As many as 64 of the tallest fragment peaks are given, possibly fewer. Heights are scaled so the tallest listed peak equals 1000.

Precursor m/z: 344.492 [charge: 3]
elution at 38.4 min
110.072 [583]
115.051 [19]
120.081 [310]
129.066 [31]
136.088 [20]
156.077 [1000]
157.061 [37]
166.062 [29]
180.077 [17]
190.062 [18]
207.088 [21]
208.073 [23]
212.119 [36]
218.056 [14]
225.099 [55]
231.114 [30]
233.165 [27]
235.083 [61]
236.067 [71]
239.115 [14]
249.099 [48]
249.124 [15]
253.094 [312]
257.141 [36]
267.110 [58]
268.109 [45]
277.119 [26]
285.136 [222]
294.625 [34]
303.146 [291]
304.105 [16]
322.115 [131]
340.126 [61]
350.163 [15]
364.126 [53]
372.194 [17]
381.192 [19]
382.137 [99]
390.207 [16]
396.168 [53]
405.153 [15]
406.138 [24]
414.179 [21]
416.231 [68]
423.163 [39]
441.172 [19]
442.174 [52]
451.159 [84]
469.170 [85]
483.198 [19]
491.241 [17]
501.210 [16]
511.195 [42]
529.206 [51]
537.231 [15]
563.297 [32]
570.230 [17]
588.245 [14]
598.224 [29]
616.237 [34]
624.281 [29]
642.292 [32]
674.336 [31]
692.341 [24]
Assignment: SDHEFLFH
Probability: 0.98
Modified residues: none | Formula: C48H62N12O14 | Theoretical neutral mass: 1030.4508 Da | Bond coverage: 5 of 7 | Precursor neutral mass: 1030.454 Da | Order not shown by the fragments: S1-H3
Matched peaks: y1+ = 156.077, y2+ = 303.146, y3+ = 416.231, y4+ = 563.297, y5+ = 692.341, b3+ = 340.126, b4+ = 469.170, b5+ = 616.237, y2-H2O+ = 285.136, y5-H2O+ = 674.336, b3-H2O+ = 322.115, b4-H2O+ = 451.159, b5-H2O+ = 598.224, a4+ = 441.172, a5+ = 588.245, int DH-CO = 225.099, int HE-CO = 239.115, int HE-H2O = 249.099, int EF-CO = 249.124, int DH = 253.094, int HE = 267.110, int EF = 277.119, int DHE-H2O = 364.126, int EFL-H2O = 372.194, int DHE = 382.137, int EFL = 390.207, int HEF-H2O = 396.168, int HEF = 414.179, int DHEF = 529.206, imm. H = 110.072, imm. F = 120.081

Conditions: Organism(s): Homo sapiens. Tandem mass spectra were obtained by HCD.